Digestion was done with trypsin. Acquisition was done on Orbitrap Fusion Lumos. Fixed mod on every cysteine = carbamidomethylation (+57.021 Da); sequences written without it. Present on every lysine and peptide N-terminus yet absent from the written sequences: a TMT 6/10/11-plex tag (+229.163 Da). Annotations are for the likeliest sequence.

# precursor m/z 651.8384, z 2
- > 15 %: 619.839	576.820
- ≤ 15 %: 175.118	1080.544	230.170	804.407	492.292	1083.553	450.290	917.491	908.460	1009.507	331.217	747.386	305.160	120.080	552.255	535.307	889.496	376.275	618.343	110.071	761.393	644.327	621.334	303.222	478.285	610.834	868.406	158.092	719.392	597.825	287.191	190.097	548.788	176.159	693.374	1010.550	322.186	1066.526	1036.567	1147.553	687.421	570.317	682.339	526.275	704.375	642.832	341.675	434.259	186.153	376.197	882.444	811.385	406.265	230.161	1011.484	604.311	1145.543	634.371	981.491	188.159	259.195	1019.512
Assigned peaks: 619.839 (parent-64^2+) | 175.118 (y1) | 230.170 (intact tag) | 804.407 (b6-64) | 492.292 (y4) | 450.290 (a2) | 917.491 (b7-64) | 908.460 (y8-64) | 331.217 (b1) | 747.386 (b5-64) | 305.160 (y2-17) | 120.080 (imm. F) | 535.307 (b3) | 618.343 (b4-64) | 761.393 (y7-64) | 621.334 (y5) | 303.222 (a1) | 478.285 (b2) | 868.406 (b6) | 158.092 (y1-17) | 322.186 (y2) | 682.339 (b4) | 704.375 (y6-64) | 642.832 (parent-18^2+) | 811.385 (b5) | 604.311 (y5-17) | 981.491 (b7)
Top candidate: TFGM[Oxidation]EGLFR (prob. 0.99)
Mods: oxidation on M4
Molecular formula: C56[13C]4H92N13[15N]O16S
Calculated monoisotopic mass: 1301.6641 Da
Mass error: -1.4 ppm
Share of listed intensity explained: 67%
Order taken from the database: none